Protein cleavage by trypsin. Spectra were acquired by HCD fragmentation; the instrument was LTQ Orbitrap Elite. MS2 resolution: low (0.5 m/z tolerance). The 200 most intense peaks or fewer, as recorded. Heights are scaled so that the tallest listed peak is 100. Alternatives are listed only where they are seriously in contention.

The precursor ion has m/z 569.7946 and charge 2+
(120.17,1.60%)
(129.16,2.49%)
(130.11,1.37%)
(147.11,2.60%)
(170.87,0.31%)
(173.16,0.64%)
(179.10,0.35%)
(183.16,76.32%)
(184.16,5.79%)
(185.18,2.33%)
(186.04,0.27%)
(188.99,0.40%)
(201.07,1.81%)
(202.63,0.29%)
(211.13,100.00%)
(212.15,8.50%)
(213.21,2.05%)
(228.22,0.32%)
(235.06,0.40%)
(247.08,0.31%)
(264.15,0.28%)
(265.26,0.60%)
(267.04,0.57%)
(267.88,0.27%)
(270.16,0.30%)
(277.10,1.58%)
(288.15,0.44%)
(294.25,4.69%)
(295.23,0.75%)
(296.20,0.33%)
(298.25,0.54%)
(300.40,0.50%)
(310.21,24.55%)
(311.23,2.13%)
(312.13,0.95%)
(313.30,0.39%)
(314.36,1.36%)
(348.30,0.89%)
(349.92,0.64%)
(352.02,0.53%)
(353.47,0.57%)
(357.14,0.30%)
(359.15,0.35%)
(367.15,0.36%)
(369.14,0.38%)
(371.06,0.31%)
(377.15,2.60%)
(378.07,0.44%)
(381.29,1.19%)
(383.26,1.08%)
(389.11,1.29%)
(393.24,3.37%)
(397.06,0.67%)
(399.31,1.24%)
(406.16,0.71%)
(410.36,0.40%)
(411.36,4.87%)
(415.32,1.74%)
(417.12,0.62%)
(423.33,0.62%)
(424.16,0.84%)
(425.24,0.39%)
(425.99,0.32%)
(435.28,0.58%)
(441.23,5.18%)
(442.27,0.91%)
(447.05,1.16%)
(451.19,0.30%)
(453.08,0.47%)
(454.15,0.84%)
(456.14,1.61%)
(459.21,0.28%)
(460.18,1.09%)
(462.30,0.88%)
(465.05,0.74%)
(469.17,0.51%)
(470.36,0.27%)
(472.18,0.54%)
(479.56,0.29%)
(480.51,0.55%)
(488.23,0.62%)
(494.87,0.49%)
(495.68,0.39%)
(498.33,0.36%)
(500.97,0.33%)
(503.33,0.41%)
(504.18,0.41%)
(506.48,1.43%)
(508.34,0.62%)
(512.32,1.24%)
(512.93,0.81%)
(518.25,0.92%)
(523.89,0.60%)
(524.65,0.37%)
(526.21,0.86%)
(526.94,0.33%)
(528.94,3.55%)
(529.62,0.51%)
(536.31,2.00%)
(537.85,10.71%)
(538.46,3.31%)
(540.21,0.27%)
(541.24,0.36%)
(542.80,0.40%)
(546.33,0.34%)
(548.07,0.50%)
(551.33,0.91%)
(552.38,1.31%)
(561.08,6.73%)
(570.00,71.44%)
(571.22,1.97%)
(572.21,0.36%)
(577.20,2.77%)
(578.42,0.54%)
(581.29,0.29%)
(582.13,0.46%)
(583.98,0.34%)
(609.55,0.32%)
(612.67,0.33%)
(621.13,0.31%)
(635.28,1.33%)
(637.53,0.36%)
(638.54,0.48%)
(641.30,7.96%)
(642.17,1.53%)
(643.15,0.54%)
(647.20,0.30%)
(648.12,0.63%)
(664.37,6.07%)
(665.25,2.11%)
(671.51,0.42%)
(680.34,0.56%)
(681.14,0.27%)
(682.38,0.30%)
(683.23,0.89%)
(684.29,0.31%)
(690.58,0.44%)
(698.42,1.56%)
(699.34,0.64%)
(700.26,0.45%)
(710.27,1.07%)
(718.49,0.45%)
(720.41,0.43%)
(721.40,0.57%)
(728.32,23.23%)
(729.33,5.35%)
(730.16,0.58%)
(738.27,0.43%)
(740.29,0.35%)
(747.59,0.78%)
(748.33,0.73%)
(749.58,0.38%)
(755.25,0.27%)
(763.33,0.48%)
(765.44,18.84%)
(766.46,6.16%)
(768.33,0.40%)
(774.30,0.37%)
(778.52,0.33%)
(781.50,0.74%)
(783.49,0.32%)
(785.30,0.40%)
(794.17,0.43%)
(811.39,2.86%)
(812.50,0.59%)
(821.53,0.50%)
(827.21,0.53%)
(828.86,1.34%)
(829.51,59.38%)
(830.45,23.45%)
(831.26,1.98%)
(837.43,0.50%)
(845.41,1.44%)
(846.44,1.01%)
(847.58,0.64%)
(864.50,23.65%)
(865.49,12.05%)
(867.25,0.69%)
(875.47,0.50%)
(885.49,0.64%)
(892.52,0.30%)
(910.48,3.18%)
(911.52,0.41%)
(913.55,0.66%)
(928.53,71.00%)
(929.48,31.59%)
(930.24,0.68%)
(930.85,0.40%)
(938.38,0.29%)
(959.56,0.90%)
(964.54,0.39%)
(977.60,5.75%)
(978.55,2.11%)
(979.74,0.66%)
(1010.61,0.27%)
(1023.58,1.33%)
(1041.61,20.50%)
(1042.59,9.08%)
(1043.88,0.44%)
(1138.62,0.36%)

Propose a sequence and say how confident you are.
PLVTSAEM(+15.99)FK 99%

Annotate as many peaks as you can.
129.16 y1-H2O; 147.11 y1; 183.16 a2; 211.13 b2; 294.25 y2; 310.21 b3; 393.24 b4-H2O; 411.36 b4; 441.23 y3; 442.27 y3 isotope; 641.30 y5; 642.17 y5 isotope; 728.32 y6; 729.33 y6 isotope; 811.39 y7-H2O; 812.50 y7-H2O isotope; 829.51 y7; 830.45 y7 isotope; 910.48 y8-H2O; 911.52 y8-H2O isotope; 928.53 y8; 929.48 y8 isotope; 1041.61 y9; 1042.59 y9 isotope

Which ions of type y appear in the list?
y1, y2, y3, y5, y6, y7, y8 and y9.